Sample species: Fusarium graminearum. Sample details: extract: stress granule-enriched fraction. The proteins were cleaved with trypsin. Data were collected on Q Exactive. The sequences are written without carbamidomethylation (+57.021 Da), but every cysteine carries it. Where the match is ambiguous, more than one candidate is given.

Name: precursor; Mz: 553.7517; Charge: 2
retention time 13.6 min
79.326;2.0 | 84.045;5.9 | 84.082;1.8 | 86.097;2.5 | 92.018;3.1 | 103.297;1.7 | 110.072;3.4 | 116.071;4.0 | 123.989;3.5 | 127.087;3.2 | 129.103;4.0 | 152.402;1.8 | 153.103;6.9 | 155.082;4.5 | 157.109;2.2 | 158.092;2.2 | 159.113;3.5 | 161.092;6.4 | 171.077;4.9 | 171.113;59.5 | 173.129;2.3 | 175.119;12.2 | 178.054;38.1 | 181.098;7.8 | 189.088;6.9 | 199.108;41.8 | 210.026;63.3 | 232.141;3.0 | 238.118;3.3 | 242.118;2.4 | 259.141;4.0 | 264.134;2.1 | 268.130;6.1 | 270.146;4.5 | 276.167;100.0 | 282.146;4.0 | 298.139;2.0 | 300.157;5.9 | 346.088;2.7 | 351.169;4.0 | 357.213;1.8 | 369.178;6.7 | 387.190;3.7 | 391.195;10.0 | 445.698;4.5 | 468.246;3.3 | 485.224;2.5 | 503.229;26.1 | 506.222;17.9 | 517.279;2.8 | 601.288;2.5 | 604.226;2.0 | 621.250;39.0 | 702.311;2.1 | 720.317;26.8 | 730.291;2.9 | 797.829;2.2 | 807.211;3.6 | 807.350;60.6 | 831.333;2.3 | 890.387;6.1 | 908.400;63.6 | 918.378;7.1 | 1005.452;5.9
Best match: TPTSVDDDTR - 99%
PTMs: none; Calculated monoisotopic mass: 1105.4887 Da; Precursor mass error: +0.1 ppm; Matched intensity: 73%; Bonds covered: 9 of 9; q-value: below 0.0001; Precursor neutral mass: 1105.489 Da; Stretches of unproven order: none
Peak annotations:
175.119: y1
276.167: y2
391.195: y3
506.222: y4
621.250: y5
720.317: y6
807.350: y7
908.400: y8
1005.452: y9
503.229: y9^2
199.108: b2
300.157: b3
387.190: b4
601.288: b6
831.333: b8
157.109: y1-H2O
158.092: y1-NH3
259.141: y2-NH3
604.226: y5-NH3
702.311: y6-H2O
890.387: y8-H2O
445.698: y8-H2O^2
181.098: b2-H2O
282.146: b3-H2O
369.178: b4-H2O
468.246: b5-H2O
171.113: a2
161.092: internal TS-CO
171.077: internal TS-H2O
189.088: internal TS
346.088: internal DDD